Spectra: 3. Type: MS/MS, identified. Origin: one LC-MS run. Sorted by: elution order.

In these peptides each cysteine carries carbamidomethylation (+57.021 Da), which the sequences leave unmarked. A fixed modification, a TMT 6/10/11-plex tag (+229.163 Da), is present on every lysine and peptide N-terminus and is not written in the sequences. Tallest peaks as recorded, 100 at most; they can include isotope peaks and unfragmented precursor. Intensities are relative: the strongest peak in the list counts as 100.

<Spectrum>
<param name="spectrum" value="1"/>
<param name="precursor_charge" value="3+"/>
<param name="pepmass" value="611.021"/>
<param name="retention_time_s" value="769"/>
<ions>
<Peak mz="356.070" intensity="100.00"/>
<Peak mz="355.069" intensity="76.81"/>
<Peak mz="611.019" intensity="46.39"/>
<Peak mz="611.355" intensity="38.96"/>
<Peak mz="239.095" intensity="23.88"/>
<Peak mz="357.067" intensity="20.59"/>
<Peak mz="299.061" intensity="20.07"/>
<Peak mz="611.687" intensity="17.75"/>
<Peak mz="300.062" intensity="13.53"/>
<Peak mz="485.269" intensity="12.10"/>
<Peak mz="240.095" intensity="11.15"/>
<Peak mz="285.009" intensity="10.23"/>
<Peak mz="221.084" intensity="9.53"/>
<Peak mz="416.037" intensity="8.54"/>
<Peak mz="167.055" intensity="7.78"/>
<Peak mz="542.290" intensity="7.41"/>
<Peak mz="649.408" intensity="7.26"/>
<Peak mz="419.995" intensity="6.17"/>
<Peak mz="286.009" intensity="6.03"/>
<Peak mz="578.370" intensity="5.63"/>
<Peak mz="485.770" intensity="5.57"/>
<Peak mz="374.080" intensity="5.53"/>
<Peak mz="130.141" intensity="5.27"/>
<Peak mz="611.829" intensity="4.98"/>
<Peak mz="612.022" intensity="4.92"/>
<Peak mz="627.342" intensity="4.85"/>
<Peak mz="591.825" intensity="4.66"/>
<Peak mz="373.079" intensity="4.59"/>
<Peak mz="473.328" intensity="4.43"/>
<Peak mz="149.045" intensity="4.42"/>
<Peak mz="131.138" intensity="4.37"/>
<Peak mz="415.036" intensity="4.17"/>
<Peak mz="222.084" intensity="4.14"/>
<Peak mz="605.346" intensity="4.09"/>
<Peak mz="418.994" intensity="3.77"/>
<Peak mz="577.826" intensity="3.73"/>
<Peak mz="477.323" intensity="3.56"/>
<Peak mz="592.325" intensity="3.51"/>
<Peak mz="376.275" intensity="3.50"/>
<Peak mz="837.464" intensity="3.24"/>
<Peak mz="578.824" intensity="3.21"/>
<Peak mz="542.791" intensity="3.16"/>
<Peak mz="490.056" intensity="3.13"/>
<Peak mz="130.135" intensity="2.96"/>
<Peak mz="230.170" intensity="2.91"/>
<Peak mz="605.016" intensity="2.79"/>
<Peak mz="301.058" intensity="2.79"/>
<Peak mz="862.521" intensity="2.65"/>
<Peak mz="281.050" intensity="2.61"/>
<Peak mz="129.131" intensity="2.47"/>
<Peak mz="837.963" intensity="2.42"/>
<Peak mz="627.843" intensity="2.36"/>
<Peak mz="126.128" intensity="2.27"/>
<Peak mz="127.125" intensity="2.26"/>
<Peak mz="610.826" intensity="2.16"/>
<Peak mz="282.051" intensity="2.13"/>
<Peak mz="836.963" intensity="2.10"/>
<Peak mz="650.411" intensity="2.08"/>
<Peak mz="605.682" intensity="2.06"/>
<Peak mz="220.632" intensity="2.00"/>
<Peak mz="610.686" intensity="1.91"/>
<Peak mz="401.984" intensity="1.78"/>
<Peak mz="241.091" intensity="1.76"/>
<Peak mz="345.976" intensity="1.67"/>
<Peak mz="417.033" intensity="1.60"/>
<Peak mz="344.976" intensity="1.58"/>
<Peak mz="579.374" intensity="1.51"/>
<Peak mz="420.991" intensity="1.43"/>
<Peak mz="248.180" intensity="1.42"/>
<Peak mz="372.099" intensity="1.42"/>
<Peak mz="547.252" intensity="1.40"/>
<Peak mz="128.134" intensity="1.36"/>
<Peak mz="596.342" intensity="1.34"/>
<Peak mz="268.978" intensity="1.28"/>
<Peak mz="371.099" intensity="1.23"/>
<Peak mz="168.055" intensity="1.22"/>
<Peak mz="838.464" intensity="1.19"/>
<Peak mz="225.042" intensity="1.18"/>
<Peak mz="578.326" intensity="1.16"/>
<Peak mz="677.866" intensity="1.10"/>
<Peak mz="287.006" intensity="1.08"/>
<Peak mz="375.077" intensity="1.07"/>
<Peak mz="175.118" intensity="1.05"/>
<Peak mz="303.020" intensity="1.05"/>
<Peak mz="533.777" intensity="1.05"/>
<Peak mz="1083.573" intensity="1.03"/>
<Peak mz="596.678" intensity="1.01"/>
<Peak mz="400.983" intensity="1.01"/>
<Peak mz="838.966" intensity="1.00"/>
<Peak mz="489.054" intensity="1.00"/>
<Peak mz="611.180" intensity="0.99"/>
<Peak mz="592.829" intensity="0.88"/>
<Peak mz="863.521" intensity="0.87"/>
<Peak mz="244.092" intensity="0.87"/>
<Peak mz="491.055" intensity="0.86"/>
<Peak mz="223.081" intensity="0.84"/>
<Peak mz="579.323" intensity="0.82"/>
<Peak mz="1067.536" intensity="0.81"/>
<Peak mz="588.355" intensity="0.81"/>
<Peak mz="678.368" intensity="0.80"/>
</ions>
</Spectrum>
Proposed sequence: QRPATADNVATTK
Estimated probability: 0.90
Chemical formula: C72[13C]8H137N21[15N]2O25 | Bond coverage: 6 of 12 | Observed mass: 1830.041 Da | Residues whose order the peaks leave open: Q1-D7
Peak identities: 126.128 reporter ion, 127.125 reporter ion, 128.134 reporter ion, 129.131 reporter ion, 130.135 reporter ion, 130.141 reporter ion, 131.138 reporter ion, 230.170 tag ion, 376.275 y1, 477.323 y2, 485.269 b7++, 485.770 b7++ iso1, 533.777 b8-NH3++, 542.290 b8++, 542.791 b8++ iso1, 578.370 y3, 579.374 y3 iso1, 591.825 b9++, 592.325 b9++ iso1, 592.829 b9++ iso2, 605.016 prec-H2O+++, 605.346 prec-NH3+++, 605.682 prec-NH3+++ iso1, 611.019 prec+++, 611.355 prec+++ iso1, 611.687 prec+++ iso2, 612.022 prec+++ iso3, 627.342 b10++, 627.843 b10++ iso1, 649.408 y4, 650.411 y4 iso1, 677.866 b11++, 678.368 b11++ iso1, 862.521 y6, 863.521 y6 iso1, 1083.573 b8

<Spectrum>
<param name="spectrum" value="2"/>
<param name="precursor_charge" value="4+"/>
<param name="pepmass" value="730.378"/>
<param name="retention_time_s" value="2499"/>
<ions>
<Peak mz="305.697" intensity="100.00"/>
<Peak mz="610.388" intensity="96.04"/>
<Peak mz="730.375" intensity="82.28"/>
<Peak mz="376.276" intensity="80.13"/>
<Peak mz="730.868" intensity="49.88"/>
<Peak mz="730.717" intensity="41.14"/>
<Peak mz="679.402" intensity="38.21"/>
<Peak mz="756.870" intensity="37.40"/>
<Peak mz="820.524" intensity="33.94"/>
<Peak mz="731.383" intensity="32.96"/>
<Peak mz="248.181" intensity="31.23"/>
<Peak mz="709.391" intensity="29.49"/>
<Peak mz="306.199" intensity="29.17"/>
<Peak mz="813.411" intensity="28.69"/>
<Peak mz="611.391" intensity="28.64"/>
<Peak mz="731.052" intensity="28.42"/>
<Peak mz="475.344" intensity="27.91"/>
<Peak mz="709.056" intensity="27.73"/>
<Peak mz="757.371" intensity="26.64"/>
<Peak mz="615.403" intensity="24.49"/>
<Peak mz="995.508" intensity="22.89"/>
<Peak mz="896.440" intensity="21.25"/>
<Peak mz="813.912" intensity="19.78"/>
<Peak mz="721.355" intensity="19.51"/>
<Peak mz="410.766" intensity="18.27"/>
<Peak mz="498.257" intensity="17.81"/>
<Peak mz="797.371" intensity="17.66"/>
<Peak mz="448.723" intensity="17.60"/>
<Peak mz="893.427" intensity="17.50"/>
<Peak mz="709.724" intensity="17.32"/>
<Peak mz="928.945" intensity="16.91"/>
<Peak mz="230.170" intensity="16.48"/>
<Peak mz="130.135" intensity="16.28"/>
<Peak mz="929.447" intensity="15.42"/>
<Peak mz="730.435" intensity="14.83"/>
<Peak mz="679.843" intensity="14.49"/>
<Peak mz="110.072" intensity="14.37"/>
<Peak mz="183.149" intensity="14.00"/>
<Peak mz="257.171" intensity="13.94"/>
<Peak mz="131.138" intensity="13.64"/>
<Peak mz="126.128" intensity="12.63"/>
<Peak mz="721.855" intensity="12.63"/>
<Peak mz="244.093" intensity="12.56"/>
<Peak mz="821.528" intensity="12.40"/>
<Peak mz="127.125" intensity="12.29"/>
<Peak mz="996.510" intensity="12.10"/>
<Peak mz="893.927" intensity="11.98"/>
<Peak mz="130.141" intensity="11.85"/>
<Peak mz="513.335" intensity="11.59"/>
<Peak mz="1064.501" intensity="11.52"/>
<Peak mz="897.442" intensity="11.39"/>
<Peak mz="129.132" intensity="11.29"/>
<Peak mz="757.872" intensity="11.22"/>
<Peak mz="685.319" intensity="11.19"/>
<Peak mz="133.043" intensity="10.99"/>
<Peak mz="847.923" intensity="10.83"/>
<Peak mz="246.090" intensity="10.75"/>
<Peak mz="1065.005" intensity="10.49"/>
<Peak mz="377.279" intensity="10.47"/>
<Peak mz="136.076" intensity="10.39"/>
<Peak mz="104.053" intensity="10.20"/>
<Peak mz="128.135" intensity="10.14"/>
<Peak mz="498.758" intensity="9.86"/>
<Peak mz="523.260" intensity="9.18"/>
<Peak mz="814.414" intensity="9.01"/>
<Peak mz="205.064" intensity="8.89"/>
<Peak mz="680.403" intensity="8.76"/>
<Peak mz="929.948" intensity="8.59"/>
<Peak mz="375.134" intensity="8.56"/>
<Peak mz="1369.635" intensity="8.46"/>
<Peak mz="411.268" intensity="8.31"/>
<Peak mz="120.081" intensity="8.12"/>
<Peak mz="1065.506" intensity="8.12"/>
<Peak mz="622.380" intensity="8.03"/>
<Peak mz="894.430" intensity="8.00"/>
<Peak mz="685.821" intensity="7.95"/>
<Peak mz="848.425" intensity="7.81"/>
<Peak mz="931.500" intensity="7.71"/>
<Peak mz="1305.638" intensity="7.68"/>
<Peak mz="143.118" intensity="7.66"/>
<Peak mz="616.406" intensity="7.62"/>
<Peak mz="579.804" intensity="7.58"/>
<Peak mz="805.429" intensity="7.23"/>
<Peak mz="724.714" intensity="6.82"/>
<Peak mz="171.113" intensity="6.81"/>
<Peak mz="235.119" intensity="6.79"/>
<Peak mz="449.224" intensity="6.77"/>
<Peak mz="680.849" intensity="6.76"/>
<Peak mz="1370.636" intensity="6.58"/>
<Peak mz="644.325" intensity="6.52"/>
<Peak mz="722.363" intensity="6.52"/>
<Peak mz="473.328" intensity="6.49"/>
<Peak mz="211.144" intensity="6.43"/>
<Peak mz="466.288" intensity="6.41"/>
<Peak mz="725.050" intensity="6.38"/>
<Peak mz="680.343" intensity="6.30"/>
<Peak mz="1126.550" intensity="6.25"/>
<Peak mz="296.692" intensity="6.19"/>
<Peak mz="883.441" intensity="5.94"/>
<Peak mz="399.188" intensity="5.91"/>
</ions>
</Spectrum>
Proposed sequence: ATEAIQCAHTEAICAVNGIGM(+15.99)VK
Estimated probability: 0.99
Chemical formula: C117[13C]8H210N32[15N]2O39S3 | Bond coverage: 9 of 22 | Observed mass: 2917.483 Da | Residues whose order the peaks leave open: A1-E11, V16-I19
Peak identities: 104.053 imm M, 110.072 imm H, 126.128 reporter ion, 127.125 reporter ion, 128.135 reporter ion, 129.132 reporter ion, 130.135 reporter ion, 130.141 reporter ion, 131.138 reporter ion, 133.043 imm C(cam), 230.170 tag ion, 376.276 y1, 377.279 y1 iso1, 475.344 y2, 615.403 y4-CH4SO, 616.406 y4-CH4SO iso1, 622.380 y3, 679.402 y4, 680.403 y4 iso1, 721.355 b11++, 721.855 b11++ iso1, 722.363 b11++ iso2, 730.375 prec++++, 756.870 b12++, 757.371 b12++ iso1, 757.872 b12++ iso2, 813.411 b13++, 813.912 b13++ iso1, 814.414 b13++ iso2, 893.427 b14++, 893.927 b14++ iso1, 894.430 b14++ iso2, 928.945 b15++, 929.447 b15++ iso1, 929.948 b15++ iso2
Apparently also in the isolation window: M(+15.99)SAFDVVMNEPIPHK, 3+, precursor 730.39. Ions: 513.335 y2, 610.388 y3, 797.371 b5, 820.524 y5, 896.440 b6, 995.508 b7, 1126.550 b8, 1369.635 b10

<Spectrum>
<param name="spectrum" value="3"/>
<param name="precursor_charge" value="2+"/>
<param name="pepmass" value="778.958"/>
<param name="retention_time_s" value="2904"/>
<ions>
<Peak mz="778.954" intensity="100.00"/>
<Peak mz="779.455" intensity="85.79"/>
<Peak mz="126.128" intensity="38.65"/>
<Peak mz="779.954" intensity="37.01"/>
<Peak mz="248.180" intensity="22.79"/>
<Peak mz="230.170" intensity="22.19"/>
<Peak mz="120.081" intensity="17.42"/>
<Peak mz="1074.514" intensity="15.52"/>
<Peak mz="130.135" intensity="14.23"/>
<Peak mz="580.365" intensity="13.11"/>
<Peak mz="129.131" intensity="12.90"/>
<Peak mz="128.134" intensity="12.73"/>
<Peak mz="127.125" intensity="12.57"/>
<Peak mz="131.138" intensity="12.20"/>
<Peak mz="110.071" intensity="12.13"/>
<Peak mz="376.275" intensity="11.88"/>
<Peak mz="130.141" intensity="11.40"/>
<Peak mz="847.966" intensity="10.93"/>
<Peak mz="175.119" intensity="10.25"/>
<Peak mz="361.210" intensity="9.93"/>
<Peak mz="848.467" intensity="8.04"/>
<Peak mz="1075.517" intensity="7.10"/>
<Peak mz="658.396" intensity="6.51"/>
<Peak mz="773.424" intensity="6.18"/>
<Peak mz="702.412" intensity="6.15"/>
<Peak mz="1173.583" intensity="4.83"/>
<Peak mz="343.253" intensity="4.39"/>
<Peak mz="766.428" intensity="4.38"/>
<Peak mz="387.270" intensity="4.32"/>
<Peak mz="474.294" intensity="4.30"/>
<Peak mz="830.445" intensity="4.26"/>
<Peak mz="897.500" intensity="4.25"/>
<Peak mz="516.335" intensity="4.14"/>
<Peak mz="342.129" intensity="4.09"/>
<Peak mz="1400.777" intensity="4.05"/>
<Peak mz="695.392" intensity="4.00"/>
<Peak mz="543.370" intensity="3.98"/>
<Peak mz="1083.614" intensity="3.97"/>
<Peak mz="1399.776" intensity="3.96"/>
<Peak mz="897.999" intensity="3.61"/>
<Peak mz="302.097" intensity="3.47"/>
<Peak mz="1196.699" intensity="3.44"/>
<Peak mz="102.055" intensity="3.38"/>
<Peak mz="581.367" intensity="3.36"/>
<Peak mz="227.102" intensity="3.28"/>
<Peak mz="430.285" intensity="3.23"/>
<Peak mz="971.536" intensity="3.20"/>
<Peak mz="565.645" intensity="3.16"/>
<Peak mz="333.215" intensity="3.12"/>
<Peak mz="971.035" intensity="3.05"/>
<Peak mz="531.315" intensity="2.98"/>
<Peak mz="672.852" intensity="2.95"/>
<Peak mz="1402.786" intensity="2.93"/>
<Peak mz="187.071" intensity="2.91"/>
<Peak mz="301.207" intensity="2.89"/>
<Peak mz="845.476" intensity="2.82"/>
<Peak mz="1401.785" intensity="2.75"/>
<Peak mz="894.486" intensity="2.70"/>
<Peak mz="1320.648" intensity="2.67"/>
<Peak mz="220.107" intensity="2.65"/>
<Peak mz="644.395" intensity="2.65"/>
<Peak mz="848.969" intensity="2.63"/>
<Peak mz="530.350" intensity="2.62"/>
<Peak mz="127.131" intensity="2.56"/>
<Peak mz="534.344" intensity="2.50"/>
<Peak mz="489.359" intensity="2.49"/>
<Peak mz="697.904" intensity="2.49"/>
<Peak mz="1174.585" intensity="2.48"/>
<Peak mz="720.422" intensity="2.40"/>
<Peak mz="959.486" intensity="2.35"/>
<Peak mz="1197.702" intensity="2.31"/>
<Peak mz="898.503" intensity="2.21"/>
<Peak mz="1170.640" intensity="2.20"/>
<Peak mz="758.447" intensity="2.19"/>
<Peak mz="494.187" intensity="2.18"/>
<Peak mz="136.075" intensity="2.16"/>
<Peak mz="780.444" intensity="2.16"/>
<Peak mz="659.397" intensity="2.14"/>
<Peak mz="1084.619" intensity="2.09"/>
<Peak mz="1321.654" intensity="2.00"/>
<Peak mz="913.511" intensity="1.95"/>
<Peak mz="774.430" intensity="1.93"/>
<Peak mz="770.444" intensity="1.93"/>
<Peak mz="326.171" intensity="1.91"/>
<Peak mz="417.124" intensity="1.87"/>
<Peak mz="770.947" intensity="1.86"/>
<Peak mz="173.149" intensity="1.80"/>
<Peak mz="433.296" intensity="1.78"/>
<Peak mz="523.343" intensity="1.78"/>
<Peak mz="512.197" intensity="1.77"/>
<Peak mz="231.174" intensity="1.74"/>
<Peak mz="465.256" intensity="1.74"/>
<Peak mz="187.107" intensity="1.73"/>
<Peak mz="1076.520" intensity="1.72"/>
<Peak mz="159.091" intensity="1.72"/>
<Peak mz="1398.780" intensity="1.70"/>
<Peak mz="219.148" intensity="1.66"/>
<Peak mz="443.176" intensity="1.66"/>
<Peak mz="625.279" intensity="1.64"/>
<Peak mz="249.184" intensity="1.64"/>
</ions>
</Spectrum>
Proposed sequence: MLGINSPVELVR
Estimated probability: 0.99
Chemical formula: C66[13C]4H122N17[15N]O19S | Bond coverage: 8 of 11 | Observed mass: 1555.901 Da | Residues whose order the peaks leave open: P7-E9, L10-V11
Peak identities: 102.055 imm E, 126.128 reporter ion, 127.125 reporter ion, 127.131 reporter ion, 128.134 reporter ion, 129.131 reporter ion, 130.135 reporter ion, 130.141 reporter ion, 131.138 reporter ion, 175.119 y1, 230.170 tag ion, 231.174 tag ion iso1, 333.215 a1, 361.210 b1, 387.270 y3, 474.294 b2, 531.315 b3, 644.395 b4, 758.447 b5, 770.444 prec-NH3++, 770.947 prec-NH3++ iso1, 778.954 prec++, 779.455 prec++ iso1, 779.954 prec++ iso2, 845.476 b6, 913.511 y8, 1083.614 y10, 1084.619 y10 iso1, 1170.640 b9, 1196.699 y11, 1197.702 y11 iso1

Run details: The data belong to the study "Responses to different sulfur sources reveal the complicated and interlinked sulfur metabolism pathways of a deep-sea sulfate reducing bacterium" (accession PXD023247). This sample is of Oceanidesulfovibrio marinus origin. Sample conditions: run type: fraction series; strain: CS1; material: cells. Cleavage enzyme: trypsin. Spectra were acquired by HCD fragmentation; the instrument was Q Exactive Plus.